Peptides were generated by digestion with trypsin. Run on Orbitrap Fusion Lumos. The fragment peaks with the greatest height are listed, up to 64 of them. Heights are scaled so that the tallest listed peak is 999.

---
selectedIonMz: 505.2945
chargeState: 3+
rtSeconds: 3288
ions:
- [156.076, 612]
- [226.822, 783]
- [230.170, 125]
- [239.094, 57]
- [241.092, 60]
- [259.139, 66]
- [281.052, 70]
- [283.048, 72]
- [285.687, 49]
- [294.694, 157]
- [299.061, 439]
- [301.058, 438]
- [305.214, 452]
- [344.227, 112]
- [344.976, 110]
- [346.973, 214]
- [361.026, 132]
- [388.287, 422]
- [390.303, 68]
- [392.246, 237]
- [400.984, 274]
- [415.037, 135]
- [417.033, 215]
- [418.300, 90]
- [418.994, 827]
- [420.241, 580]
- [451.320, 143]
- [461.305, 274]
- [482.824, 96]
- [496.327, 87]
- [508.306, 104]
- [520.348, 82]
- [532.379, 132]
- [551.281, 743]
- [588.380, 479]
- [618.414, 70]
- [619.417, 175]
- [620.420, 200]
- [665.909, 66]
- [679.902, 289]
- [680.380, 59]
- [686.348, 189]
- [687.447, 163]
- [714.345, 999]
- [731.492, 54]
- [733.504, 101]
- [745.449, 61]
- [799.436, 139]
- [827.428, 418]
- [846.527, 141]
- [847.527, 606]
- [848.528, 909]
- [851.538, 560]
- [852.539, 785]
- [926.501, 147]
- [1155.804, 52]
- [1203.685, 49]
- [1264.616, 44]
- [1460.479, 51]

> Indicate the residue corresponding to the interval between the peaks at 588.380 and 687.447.
The peaks are 99.067 apart, matching valine (V) with residue mass 99.068.

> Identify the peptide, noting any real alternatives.
(tmtpro)-N(deam)MYIVK(tmtpro)H
Probability correct: 0.99

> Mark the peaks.
156.076 (y1), 588.380 (y2), 294.694 (y2^2), 687.447 (y3), 344.227 (y3^2), 420.241 (b1), 551.281 (b2), 714.345 (b3), 827.428 (b4), 926.501 (b5), 679.902 (b6^2), 392.246 (a1), 686.348 (a3), 799.436 (a4), 305.214 (cleaved tag)

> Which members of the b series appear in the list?
b1, b2, b3, b4, b5 and b6.

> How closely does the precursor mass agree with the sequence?
The computed m/z is 505.2946; the error is therefore -0.2 ppm.

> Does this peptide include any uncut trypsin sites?
The peptide has 1, after K6.